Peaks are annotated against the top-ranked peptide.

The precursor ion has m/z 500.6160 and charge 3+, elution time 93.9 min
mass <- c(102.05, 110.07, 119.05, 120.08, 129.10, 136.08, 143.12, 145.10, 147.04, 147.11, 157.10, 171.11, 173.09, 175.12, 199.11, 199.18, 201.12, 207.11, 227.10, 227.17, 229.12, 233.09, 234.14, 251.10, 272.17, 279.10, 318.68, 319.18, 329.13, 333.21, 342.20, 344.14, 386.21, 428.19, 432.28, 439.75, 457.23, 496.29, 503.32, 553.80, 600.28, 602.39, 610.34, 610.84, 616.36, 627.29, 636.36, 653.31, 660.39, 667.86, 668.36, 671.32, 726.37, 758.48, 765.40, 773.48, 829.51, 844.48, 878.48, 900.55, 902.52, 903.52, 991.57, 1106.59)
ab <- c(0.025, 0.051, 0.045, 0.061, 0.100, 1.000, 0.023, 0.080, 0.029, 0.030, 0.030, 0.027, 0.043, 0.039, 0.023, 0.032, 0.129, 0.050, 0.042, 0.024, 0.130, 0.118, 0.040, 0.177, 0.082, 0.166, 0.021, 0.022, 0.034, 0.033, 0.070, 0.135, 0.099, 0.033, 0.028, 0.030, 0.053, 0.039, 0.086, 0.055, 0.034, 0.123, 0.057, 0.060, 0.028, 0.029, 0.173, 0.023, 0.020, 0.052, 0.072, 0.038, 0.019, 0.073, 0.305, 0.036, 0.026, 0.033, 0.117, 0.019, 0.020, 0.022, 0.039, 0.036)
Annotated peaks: {"602.39": "y6", "129.10": "y1-H2O", "503.32": "y5", "145.10": "a2", "758.48": "y8", "173.09": "b2", "234.14": "y2", "671.32": "b7", "600.28": "b6", "333.21": "y3", "147.11": "y1", "432.28": "y4", "829.51": "y9", "653.31": "b7-H2O", "900.55": "y10"}
Candidate: TAPC[Carbamidomethyl]AVAAGVVAVVSK, high, 90%
Chemical formula: C65H114N18O20S | Monoisotopic mass: 1498.8177 Da | Precursor error: +5.6 ppm | Cleavages seen: 10 of 15 | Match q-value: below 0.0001 | Observed mass: 1498.826 Da | Order not fixed by the main ion series: T1-A2, P3-V6, G9-V10

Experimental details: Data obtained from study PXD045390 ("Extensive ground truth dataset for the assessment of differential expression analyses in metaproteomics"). Proteins were digested with trypsin. MS instrument: Orbitrap Exploris 480 | fragmentation: HCD.